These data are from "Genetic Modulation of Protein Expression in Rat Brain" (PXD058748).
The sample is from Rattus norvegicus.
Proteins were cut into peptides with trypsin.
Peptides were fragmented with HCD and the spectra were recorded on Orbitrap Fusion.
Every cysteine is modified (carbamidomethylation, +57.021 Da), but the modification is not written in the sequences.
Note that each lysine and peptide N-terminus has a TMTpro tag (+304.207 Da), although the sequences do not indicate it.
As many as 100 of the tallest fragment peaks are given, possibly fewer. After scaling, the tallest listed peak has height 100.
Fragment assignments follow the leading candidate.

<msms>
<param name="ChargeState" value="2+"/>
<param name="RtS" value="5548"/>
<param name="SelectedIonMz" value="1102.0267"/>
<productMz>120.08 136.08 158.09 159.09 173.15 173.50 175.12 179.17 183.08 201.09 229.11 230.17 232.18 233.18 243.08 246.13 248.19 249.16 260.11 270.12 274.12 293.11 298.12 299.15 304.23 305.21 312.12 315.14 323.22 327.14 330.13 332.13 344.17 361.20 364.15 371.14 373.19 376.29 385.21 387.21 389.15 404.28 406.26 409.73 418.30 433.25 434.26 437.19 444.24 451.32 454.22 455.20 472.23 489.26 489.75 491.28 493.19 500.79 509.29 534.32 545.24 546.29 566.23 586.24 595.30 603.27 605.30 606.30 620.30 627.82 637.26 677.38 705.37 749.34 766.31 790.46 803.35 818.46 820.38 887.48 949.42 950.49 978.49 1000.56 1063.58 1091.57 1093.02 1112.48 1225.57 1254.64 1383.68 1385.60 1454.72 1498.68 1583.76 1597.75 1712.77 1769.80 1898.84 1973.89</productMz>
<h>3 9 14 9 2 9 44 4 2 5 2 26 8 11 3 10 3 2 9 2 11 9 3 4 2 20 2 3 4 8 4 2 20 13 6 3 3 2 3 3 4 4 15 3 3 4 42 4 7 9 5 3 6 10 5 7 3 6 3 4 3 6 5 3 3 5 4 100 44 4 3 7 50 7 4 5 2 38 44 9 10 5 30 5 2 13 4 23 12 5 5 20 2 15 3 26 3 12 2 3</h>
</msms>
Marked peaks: 136.08 is Imm-Y; 158.09 is y1-NH3; 159.09 is Imm-W; 175.12 is y1; 183.08 is internal EA-H2O; 201.09 is internal EA; 246.13 is internal IC-CO; 260.11 is internal MQ; 274.12 is internal IC; 293.11 is internal YE; 305.21 is whole tag; 312.12 is internal EAE-H2O; 315.14 is internal QW; 330.13 is internal EAE; 332.13 is internal AEM; 344.17 is y2-NH3; 361.20 is y2; 364.15 is internal YEA; 371.14 is internal EMQ-H2O; 373.19 is internal VIC; 385.21 is internal GDVI; 387.21 is internal ICI; 389.15 is internal EMQ; 406.26 is a1; 434.26 is b1; 437.19 is internal CIY; 472.23 is y3-NH3; 489.26 is y3; 491.28 is b2; 493.19 is internal YEAE; 566.23 is internal CIYE; 603.27 is y4-NH3; 606.30 is b3; 620.30 is y4; 677.38 is a4; 705.37 is b4; 749.34 is y5; 790.46 is a5; 803.35 is y6-NH3; 818.46 is b5; 820.38 is y6; 949.42 is y7; 950.49 is a6; 978.49 is b6; 1063.58 is a7; 1091.57 is b7; 1093.02 is precursor-H2O^2; 1112.48 is y8; 1225.57 is y9; 1254.64 is b8; 1383.68 is b9; 1385.60 is y10; 1454.72 is b10; 1498.68 is y11; 1583.76 is b11; 1597.75 is y12; 1712.77 is y13; 1769.80 is y14
Peptide candidates:
1. EGDVICIYEAEMQWR	secure, 99%
Calculated monoisotopic mass: 2202.0410 Da
Backbone bonds with an ion: 14 of 14
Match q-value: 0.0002
From protein: NADH dehydrogenase [ubiquinone] 1 beta subcomplex subunit 10 (Ndufb10, A6HCX0)
Location: 79-93
Observed mass: 2202.039 Da